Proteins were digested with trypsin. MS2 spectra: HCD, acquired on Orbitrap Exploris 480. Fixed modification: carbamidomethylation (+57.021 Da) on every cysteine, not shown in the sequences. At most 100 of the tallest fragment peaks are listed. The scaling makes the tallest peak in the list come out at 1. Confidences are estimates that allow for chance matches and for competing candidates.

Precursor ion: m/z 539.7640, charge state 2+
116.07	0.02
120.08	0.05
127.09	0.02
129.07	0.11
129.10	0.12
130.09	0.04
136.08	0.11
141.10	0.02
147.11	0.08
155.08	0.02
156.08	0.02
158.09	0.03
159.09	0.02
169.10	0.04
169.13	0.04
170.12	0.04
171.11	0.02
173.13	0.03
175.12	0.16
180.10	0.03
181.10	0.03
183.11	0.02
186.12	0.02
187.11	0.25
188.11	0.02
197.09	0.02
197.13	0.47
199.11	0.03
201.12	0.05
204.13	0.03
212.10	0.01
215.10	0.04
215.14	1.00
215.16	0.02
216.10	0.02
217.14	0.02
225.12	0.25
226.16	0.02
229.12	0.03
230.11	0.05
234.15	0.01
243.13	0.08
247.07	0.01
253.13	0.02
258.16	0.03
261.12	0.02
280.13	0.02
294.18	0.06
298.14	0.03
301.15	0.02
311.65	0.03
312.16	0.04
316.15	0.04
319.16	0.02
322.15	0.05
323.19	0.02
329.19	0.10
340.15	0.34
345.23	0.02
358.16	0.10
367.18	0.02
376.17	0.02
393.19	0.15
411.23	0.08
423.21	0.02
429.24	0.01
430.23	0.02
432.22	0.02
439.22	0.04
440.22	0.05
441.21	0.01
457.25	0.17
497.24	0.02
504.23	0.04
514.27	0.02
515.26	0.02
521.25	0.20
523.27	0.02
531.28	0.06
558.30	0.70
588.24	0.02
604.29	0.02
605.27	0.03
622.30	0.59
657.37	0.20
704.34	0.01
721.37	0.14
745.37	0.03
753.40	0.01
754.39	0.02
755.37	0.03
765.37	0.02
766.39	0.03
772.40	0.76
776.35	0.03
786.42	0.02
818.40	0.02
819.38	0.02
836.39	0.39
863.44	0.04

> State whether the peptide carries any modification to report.
Yes. To be listed: oxidation on M8.

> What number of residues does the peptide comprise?
9 residues.

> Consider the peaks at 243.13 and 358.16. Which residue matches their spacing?
The gap amounts to 115.03; the matching residue is aspartate (D) at residue mass 115.03.

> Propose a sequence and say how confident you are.
EIDVTQAM[Oxidation]R
ID confidence: very strong, 99%

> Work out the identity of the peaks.
175.12 y1 | 322.15 y2 | 393.19 y3 | 521.25 y4 | 622.30 y5 | 311.65 y5++ | 721.37 y6 | 836.39 y7 | 243.13 b2 | 358.16 b3 | 158.09 y1-NH3 | 258.16 y2-CH4SO | 329.19 y3-CH4SO | 457.25 y4-CH4SO | 504.23 y4-NH3 | 558.30 y5-CH4SO | 604.29 y5-H2O | 605.27 y5-NH3 | 657.37 y6-CH4SO | 704.34 y6-NH3 | 772.40 y7-CH4SO | 225.12 b2-H2O | 340.15 b3-H2O | 439.22 b4-H2O | 215.14 a2 | 173.13 VT-CO internal | 183.11 VT-H2O internal | 187.11 DV-CO internal | 201.12 VT internal | 212.10 TQ-H2O internal | 215.10 DV internal | 229.12 ID internal | 230.11 TQ internal | 298.14 DVT-H2O internal | 301.15 TQA internal | 316.15 DVT internal | 429.24 IDVT internal | 188.11 DV-CO internal isotope

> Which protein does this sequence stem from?
Angiotensin-converting enzyme (BmAcer, Q9NDS8), residues 293 to 301.